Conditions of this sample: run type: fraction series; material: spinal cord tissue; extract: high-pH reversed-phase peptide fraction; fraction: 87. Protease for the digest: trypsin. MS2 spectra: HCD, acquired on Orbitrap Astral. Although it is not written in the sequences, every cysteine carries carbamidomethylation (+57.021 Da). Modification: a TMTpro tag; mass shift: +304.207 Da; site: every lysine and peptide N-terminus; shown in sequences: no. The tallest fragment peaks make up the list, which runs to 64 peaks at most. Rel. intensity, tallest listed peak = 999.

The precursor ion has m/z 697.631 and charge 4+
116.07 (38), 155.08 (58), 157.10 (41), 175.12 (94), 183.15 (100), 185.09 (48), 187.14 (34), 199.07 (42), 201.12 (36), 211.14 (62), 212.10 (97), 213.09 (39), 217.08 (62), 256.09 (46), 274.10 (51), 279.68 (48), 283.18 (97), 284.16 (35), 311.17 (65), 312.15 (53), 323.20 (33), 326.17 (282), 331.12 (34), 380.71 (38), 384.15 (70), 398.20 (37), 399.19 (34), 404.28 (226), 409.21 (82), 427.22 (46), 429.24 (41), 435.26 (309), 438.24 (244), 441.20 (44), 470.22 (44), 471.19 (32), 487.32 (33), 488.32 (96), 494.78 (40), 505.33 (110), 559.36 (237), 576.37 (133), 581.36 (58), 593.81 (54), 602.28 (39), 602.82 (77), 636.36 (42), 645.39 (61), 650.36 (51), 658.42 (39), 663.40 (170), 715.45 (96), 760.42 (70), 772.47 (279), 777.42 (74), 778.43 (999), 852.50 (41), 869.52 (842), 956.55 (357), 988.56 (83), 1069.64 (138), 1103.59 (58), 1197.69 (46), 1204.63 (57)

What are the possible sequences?
VTASDPLDTLGSEGALSPGGVASLLR, confident, 99%

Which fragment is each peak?
155.08 (int PG) | 157.10 (int GV) | 175.12 (y1) | 183.15 (int PL-CO) | 185.09 (int SP) | 199.07 (int DT-H2O) | 201.12 (int LS) | 211.14 (int PL) | 212.10 (int PGG) | 213.09 (int DP) | 217.08 (int DT) | 256.09 (int ASD-H2O) | 274.10 (int ASD) | 311.17 (int PGGV) | 326.17 (int DPL) | 331.12 (int GSEG) | 404.28 (b1) | 427.22 (int PLDT) | 435.26 (y9(2+)) | 441.20 (int DPLD) | 487.32 (b2-H2O) | 488.32 (y4) | 505.33 (b2) | 559.36 (y5) | 576.37 (b3) | 645.39 (b4-H2O) | 658.42 (y6) | 663.40 (b4) | 715.45 (y7) | 760.42 (b5-H2O) | 772.47 (y8) | 778.43 (b5) | 852.50 (y9-NH3) | 869.52 (y9) | 956.55 (y10) | 988.56 (b7) | 1069.64 (y11) | 1103.59 (b8) | 1197.69 (y13) | 1204.63 (b9)